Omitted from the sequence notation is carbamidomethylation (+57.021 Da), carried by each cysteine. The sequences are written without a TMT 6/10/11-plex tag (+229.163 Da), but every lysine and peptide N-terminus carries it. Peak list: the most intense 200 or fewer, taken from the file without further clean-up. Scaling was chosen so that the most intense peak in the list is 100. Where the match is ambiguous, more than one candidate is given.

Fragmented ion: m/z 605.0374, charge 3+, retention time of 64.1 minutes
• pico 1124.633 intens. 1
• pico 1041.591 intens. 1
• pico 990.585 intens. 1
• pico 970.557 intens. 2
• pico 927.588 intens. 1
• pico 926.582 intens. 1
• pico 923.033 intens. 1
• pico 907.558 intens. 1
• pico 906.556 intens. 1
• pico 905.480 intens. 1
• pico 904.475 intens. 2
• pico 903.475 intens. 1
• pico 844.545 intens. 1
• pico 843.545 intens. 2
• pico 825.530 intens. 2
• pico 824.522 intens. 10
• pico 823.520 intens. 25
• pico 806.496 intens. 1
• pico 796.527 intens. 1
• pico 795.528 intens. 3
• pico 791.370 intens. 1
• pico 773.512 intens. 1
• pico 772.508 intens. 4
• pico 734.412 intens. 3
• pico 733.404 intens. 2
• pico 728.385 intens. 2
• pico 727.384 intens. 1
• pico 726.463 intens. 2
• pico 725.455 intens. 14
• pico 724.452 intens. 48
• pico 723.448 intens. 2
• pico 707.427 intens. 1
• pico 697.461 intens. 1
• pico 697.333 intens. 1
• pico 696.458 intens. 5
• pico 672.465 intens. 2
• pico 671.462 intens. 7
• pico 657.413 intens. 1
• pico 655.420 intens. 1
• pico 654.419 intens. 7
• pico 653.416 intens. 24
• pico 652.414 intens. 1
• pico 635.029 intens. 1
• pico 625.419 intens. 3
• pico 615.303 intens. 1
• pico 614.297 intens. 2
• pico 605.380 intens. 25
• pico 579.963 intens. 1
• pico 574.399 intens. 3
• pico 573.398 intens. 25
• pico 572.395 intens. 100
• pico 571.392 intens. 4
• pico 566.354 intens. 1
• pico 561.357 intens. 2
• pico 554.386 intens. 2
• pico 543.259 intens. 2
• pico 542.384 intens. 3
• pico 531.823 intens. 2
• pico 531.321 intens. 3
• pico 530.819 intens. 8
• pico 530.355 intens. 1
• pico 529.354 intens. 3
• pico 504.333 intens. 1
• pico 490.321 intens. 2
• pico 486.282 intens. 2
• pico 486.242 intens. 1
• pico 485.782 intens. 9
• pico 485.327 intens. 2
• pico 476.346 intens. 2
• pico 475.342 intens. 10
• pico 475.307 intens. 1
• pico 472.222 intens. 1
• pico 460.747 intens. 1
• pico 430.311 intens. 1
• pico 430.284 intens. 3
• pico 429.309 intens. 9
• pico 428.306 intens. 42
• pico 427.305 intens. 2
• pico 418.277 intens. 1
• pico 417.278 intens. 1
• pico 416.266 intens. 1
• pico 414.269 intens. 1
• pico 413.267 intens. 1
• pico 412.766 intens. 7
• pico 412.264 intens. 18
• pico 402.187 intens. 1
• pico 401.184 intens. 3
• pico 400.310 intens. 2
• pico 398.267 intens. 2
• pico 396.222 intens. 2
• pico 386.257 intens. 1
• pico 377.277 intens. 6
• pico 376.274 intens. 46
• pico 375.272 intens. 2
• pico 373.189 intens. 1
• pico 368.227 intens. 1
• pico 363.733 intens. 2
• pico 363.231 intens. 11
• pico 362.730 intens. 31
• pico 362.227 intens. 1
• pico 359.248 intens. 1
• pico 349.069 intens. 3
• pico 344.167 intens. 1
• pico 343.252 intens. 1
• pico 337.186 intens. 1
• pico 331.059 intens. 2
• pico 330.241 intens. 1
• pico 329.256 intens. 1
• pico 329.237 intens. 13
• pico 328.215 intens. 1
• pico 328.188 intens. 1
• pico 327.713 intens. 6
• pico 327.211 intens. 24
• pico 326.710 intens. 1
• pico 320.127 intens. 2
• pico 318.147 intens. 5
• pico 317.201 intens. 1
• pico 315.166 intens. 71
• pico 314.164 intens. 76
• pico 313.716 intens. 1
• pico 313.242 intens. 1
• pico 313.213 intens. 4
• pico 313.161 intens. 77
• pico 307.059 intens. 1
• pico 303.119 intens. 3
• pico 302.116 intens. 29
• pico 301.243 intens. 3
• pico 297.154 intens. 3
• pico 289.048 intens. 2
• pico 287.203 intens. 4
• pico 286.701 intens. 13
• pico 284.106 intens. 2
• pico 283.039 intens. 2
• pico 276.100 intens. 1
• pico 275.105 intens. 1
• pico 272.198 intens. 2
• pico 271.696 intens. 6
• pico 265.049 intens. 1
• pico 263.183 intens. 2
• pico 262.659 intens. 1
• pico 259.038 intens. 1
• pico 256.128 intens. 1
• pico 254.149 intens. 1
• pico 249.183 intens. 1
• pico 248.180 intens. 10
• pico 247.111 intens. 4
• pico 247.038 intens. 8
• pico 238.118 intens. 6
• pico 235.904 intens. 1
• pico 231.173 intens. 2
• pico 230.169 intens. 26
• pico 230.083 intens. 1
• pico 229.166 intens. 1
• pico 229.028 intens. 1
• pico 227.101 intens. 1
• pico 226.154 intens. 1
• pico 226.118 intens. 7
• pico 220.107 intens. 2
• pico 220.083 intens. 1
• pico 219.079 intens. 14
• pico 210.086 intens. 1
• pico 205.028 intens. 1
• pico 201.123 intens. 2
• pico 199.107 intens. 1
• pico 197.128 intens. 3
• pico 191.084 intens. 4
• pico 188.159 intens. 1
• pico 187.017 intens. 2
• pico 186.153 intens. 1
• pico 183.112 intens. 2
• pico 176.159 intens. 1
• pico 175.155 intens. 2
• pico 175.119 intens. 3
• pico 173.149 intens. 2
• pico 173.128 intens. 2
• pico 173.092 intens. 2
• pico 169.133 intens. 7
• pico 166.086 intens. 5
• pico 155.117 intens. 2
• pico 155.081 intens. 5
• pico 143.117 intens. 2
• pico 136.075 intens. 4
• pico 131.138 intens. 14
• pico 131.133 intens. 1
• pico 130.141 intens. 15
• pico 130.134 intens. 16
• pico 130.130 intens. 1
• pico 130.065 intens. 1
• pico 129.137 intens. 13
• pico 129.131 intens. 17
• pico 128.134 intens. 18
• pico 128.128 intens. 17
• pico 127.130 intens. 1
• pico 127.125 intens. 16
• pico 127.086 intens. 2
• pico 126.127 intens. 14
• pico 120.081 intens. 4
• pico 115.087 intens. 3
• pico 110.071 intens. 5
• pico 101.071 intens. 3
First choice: VVPQAVM[Oxidation]ATVPVK (confidence 0.99)
Modified residues: oxidation on M7
Chemical formula: C77[13C]8H147N17[15N]2O21S
Calculated mass: 1812.0949 Da
Error: -2.5 ppm
Explained intensity: 57%
Backbone bonds with an ion: 11 of 12
Protein: Nuclear factor related to kappa-B-binding protein (Nfrkb, Q6PIJ4)
Species: Mus musculus
Neutral mass: 1812.090 Da
Stretches of unproven order: P3-Q4
Matched peaks:
- 101.071: immonium Q
- 126.127: reporter
- 127.125: reporter
- 127.130: reporter
- 128.128: reporter
- 128.134: reporter
- 129.131: reporter
- 129.137: reporter
- 130.130: reporter
- 130.134: reporter
- 130.141: reporter
- 131.133: reporter
- 131.138: reporter
- 155.081: int AT-H2O
- 169.133: int VP-CO
- 173.092: int AT
- 173.128: int TV-CO
- 183.112: int TV-H2O
- 191.084: int M[Oxidation]A-CO
- 197.128: int VP
- 201.123: int TV
- 219.079: int M[Oxidation]A
- 220.083: int M[Oxidation]A 13C
- 226.118: int PQ
- 230.169: tag ion
- 231.173: tag ion 13C
- 247.111: int VM[Oxidation]
- 286.701: y_3^2+
- 287.203: y_3^2+ 13C
- 297.154: int PQA
- 301.243: a_1
- 302.116: int M[Oxidation]AT-H2O
- 303.119: int M[Oxidation]AT-H2O 13C
- 318.147: int AVM[Oxidation]
- 320.127: int M[Oxidation]AT
- 329.237: b_1
- 330.241: b_1 13C
- 359.248: y_1-NH3
- 376.274: y_1
- 377.277: y_1 13C
- 396.222: int VPQA
- 400.310: a_2
- 428.306: b_2
- 429.309: b_2 13C
- 430.311: b_2 13C2
- 475.342: y_2
- 476.346: y_2 13C
- 543.259: int PQAVM[Oxidation]
- 554.386: y_3-H2O
- 572.395: y_3
- 573.398: y_3 13C
- 574.399: y_3 13C2
- 614.297: int PQAVM[Oxidation]A
- 615.303: int PQAVM[Oxidation]A 13C
- 625.419: a_4
- 653.416: b_4
- 654.419: b_4 13C
- 655.420: b_4 13C2
- 671.462: y_4
- 672.465: y_4 13C
- 696.458: a_5
- 697.461: a_5 13C
- 707.427: b_5-NH3
- 724.452: b_5
- 725.455: b_5 13C
- 726.463: b_5 13C2
- 772.508: y_5
- 773.512: y_5 13C
- 795.528: a_6
- 796.527: a_6 13C
- 806.496: b_6-NH3
- 823.520: b_6
- 824.522: b_6 13C
- 825.530: b_6 13C2
- 843.545: y_6
- 844.545: y_6 13C
- 906.556: b_7-CH4SO
- 907.558: b_7-CH4SO 13C
- 926.582: y_7-CH4SO
- 927.588: y_7-CH4SO 13C
- 970.557: b_7
- 990.585: y_7
- 1041.591: b_8
- 1124.633: b_9-H2O

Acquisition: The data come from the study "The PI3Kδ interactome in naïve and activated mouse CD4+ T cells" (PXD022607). The sample derives from Mus musculus. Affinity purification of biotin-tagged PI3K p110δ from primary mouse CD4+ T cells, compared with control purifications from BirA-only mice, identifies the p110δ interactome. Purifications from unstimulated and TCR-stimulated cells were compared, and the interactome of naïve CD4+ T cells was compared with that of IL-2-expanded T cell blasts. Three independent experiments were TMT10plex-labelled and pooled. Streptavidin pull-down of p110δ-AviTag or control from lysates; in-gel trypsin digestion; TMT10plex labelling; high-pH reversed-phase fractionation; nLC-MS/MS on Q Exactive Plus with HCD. The sample: material: CD4+ T cell blasts; extract: streptavidin affinity purification; mixed: p110δ-AviTag vs control pull-down, unstimulated vs TCR-stimulated. The sample was digested using trypsin. Instrument: Q Exactive Plus; fragmentation: HCD.